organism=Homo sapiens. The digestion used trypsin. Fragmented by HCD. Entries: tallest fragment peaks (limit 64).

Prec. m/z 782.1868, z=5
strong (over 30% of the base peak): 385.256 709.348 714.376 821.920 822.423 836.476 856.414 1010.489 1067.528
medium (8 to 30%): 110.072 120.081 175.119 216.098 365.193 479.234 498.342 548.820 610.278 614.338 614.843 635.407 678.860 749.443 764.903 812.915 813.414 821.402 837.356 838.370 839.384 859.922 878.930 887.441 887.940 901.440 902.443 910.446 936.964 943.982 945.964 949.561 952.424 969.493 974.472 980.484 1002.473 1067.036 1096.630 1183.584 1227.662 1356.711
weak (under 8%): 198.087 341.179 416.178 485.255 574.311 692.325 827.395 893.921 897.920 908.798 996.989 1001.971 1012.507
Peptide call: NLHNMVFIVDPAHETTAELMNTAEMFLSNHIPLR selected as M+1
Confidence in the match: likely
Competing matches: NLHNMVFIVDPAHETTAELMN(+0.98)TAEMFLSNHIPLR, long shot
Source protein: UDP-glucose:glycoprotein glucosyltransferase 1 (UGGT1, Q9NYU2)
Residues: 495-528
Organism: Homo sapiens
Assigned peaks for the first candidate: imm H 110.072, imm F 120.081, y1 175.119, int. NT-H2O 198.087, int. NT 216.098, b3 365.193, y3 385.256, int. NTAE 416.178, b4 479.234, b8++ 485.255, y4 498.342, y9++ 548.820, b5 610.278, y10++ 614.338, y10++ 13C 614.843, y5 635.407, y11++ 678.860, b6-NH3 692.325, b6 709.348, y12++ 714.376, y6 749.443, y13++ 764.903, y14-H2O++ 812.915, y14-NH3++ 813.414, y14++ 821.920, y14++ 13C 822.423, y7 836.476, b7-NH3 839.384, b7 856.414, b15++ 859.922, y15-NH3++ 878.930, y15++ 887.441, y15++ 13C 887.940, b16-H2O++ 901.440, b16++ 910.446, b17-H2O++ 936.964, y16++ 943.982, b17++ 945.964, y8 949.561, b8 969.493, b18-NH3++ 1001.971, b18-NH3++ 13C 1002.473, b18++ 1010.489, b19++ 1067.036, b19++ 13C 1067.528, y9 1096.630, b10 1183.584, y10 1227.662, y11 1356.711